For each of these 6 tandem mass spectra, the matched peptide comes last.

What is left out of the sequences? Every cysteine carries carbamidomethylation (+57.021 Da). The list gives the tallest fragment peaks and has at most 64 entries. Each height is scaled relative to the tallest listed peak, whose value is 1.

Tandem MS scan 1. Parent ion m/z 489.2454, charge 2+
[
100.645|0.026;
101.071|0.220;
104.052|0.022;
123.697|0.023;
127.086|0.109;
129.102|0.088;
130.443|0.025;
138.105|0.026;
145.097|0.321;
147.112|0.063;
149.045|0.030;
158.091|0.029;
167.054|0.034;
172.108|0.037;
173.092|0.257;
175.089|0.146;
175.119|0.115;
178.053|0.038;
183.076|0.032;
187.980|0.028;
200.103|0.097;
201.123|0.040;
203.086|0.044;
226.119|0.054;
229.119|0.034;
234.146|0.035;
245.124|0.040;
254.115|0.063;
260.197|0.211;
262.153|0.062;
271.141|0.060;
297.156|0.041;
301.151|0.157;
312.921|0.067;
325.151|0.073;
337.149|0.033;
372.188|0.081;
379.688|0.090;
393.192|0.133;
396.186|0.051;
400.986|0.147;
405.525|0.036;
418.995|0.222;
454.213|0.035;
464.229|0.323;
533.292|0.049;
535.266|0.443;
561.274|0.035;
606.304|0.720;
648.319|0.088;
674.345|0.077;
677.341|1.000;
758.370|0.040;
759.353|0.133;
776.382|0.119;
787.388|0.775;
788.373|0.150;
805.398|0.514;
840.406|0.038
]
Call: TAQAAAAMSR (0.99)
Peak assignments: 101.071 imm Q; 104.052 imm M; 145.097 a2; 158.091 y1-NH3; 172.108 internal AQ-CO; 173.092 b2; 175.089 internal AM-CO; 175.119 y1; 200.103 internal AQ; 203.086 internal AM; 245.124 y2-NH3; 262.153 y2; 271.141 internal AQA; 301.151 b3; 372.188 b4; 393.192 y3; 464.229 y4; 535.266 y5; 606.304 y6; 677.341 y7; 787.388 y8-H2O; 788.373 y8-NH3; 805.398 y8

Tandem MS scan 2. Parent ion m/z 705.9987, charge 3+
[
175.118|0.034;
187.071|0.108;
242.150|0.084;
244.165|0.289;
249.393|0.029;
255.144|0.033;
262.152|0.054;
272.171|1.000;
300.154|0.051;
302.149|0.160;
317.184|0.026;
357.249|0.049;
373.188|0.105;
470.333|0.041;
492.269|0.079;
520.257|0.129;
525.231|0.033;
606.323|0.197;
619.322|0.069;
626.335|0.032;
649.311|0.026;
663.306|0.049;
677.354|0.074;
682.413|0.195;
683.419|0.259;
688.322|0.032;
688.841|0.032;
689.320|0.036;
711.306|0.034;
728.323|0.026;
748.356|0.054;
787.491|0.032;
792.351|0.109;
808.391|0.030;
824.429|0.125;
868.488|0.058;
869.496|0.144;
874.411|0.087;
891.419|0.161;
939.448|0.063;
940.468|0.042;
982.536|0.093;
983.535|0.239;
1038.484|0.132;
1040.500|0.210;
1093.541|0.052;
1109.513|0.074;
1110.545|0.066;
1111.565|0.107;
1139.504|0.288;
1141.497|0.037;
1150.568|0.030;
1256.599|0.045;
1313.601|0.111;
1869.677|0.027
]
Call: AAACTTLGQMATDFAPSFQK (0.90)
Peak assignments: 255.144 y4(2+); 606.323 y5; 677.354 y6; 689.320 b7; 824.429 y7; 874.411 b9; 939.448 y8; 1040.500 y9; 1093.541 y10-H2O

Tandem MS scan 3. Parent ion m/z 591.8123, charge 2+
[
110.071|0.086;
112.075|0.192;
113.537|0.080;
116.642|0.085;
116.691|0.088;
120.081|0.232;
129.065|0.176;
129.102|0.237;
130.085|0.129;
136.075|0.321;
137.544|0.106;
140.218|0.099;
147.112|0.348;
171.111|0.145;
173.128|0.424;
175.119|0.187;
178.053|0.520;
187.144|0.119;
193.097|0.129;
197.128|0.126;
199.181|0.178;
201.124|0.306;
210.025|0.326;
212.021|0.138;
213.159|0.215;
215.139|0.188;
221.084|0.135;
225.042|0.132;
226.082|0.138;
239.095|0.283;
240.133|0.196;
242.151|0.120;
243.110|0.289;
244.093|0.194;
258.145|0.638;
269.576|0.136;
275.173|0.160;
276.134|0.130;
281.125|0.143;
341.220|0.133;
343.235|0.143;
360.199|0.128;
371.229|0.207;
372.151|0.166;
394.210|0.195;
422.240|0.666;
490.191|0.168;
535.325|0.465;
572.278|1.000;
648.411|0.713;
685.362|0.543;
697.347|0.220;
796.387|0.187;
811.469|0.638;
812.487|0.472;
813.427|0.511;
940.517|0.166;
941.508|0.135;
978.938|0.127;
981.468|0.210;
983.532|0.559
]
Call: AGNEYLIFQK (0.99)
Peak assignments: 120.081 imm F; 129.065 b2; 129.102 y1-H2O; 130.085 y1-NH3; 136.075 imm Y; 147.112 y1; 226.082 b3-NH3; 243.110 b3; 258.145 y2-NH3; 275.173 y2; 372.151 b4; 422.240 y3; 535.325 y4; 648.411 y5; 811.469 y6; 940.517 y7

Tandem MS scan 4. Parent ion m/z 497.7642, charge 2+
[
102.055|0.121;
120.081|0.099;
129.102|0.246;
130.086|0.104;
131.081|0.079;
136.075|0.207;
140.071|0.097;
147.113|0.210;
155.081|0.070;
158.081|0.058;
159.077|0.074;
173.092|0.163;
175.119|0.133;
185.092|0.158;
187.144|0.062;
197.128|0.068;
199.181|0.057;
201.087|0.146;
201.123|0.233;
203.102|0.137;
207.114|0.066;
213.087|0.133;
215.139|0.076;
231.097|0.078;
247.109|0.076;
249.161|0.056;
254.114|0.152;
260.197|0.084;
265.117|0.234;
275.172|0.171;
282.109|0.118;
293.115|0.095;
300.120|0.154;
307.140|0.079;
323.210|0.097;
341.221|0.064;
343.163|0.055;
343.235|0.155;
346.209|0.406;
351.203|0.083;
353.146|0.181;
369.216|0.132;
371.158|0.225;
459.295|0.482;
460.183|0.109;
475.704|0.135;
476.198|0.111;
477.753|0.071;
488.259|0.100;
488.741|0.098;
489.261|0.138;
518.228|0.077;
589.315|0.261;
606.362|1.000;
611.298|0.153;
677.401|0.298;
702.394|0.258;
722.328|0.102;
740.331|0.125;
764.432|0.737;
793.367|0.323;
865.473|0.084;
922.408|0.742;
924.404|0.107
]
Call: ETSAFIAGAK (0.99)
Peak assignments: 102.055 a1; 120.081 imm F; 129.102 y1-H2O; 130.086 y1-NH3; 131.081 internal SA-CO; 147.113 y1; 159.077 internal SA; 201.123 y2-NH3; 203.102 a2; 213.087 b2-H2O; 231.097 b2; 275.172 y3; 300.120 b3-H2O; 346.209 y4; 371.158 b4-H2O; 459.295 y5; 518.228 b5-H2O; 606.362 y6; 677.401 y7; 764.432 y8; 865.473 y9

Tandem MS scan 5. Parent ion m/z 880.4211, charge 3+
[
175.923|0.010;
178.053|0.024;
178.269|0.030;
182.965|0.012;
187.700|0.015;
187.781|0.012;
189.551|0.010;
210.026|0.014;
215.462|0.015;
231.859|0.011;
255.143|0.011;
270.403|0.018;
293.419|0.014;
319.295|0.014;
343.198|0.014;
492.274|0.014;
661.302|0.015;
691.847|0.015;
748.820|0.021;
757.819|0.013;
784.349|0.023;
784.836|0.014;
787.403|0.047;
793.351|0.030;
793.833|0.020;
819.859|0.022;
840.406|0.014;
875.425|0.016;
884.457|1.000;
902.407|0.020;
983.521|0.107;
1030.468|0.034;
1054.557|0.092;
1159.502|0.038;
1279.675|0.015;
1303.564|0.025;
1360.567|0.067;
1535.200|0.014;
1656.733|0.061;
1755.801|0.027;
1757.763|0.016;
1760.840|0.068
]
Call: KVDCTGPGSGAEGSGPGAAVPGGSGVGTPR (0.90)
Peak assignments: 255.143 y2-NH3; 343.198 b3; 492.274 y11(2+); 661.302 b6; 748.820 b17-H2O(2+); 757.819 b17(2+); 784.349 b18-H2O(2+); 784.836 b18-NH3(2+); 787.403 y9; 793.351 b18(2+); 819.859 b19-H2O(2+); 884.457 y10; 902.407 b9; 983.521 y11; 1030.468 b11; 1054.557 y12; 1159.502 b12; 1279.675 y15; 1303.564 b14; 1360.567 b15; 1656.733 b19; 1755.801 b20

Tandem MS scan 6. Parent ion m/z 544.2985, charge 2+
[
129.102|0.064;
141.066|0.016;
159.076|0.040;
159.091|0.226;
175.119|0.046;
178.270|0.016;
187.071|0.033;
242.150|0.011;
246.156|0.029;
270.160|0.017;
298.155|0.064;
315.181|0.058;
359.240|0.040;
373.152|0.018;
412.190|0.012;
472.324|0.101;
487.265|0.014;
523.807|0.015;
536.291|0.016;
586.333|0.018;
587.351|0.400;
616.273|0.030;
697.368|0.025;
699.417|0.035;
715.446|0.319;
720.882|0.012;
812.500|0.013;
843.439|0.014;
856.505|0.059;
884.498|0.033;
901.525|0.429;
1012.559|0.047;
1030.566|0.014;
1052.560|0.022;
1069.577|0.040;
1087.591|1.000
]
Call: GEWKDLIAR (0.99)
Peak assignments: 159.076 a2; 159.091 imm W; 175.119 y1; 187.071 b2; 246.156 y2; 315.181 internal WK; 359.240 y3; 373.152 b3; 472.324 y4; 587.351 y5; 616.273 b5; 715.446 y6; 884.498 y7-NH3; 901.525 y7; 1012.559 y8-H2O; 1030.566 y8; 1087.591 parent

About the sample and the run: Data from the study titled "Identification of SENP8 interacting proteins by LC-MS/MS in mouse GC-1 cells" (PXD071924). Species: Mus musculus. The proteins were cleaved with trypsin. The data come from Orbitrap Fusion Lumos. These are deconvoluted peaks, so an ion of higher charge, the precursor included, can appear at its 1+ m/z.